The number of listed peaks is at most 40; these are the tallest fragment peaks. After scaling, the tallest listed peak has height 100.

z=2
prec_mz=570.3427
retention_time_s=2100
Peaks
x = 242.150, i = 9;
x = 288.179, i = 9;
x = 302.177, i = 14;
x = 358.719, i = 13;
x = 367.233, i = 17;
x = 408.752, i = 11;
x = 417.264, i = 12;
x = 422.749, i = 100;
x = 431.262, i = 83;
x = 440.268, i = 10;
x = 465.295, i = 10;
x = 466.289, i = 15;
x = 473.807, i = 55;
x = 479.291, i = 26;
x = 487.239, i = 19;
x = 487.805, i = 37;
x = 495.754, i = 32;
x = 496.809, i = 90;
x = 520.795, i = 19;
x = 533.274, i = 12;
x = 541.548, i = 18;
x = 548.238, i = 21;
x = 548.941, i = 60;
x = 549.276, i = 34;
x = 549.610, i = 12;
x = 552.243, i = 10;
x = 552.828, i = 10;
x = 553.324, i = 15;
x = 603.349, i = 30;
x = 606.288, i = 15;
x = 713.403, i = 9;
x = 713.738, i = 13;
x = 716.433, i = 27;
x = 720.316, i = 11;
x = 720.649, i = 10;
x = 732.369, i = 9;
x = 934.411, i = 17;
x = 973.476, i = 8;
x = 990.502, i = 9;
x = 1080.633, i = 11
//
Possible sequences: {"RRAVHLQLF": "90%"}
Mods: none
Monoisotopic mass: 1138.6723 Da
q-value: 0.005
From protein: DENN domain-containing protein 1C (DENND1C, Q8IV53)
Neutral mass: 1138.671 Da
Peak assignments:
* 367.233 = b6++
* 431.262 = b7++ +Q
* 487.805 = b8++ +L
* 466.289 = b4-NH3
* 603.349 = b5-NH3
* 302.177 = b5-NH3++
* 716.433 = b6-NH3
* 358.719 = b6-NH3++
* 422.749 = b7-NH3++
* 479.291 = b8-NH3++

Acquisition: organism=Homo sapiens. Sample details: material: CD34-enriched hematopoietic progenitor cells from mobilized blood; clinical group: benign (no hematological malignancy); extract: HLA class I peptides (W6/32 immunoaffinity); method: nano-LC-MS/MS, Orbitrap Fusion Lumos, CID, positive. No digest: the peptides were measured without adding a protease. Tandem mass spectra were obtained by CID.